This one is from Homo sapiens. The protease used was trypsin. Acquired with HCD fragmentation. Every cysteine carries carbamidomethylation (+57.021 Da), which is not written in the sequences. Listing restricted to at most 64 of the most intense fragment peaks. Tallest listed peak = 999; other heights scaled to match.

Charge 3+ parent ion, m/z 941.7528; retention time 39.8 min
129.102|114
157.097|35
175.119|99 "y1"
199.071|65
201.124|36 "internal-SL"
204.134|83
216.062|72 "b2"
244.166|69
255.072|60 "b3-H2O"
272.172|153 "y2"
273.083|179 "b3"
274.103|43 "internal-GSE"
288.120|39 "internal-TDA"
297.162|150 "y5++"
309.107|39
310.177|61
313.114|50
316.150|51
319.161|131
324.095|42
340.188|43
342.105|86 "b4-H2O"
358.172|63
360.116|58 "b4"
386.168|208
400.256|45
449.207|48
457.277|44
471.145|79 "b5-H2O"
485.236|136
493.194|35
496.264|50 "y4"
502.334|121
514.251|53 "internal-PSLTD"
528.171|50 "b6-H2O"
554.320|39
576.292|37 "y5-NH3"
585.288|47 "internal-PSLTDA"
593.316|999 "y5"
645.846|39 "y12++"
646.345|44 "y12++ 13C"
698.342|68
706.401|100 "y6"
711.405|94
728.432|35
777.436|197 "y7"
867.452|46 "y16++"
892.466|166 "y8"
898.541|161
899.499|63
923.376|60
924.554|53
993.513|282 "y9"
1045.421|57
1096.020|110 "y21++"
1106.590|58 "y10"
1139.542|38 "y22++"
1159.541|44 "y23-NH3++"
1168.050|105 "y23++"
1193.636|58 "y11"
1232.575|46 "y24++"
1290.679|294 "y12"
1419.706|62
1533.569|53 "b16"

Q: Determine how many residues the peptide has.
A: 28 residues long.

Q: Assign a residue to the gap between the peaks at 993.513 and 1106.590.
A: They sit 113.077 apart, and that matches leucine or isoleucine (L/I) (residue mass 113.084).

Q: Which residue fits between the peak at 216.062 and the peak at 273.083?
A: Observed 57.021, residue mass 57.021, matched to glycine (G).

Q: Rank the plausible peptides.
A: [+43.0058]-DGGSEGSGGNNDGEKEPSLTDAIPSHPR 0.99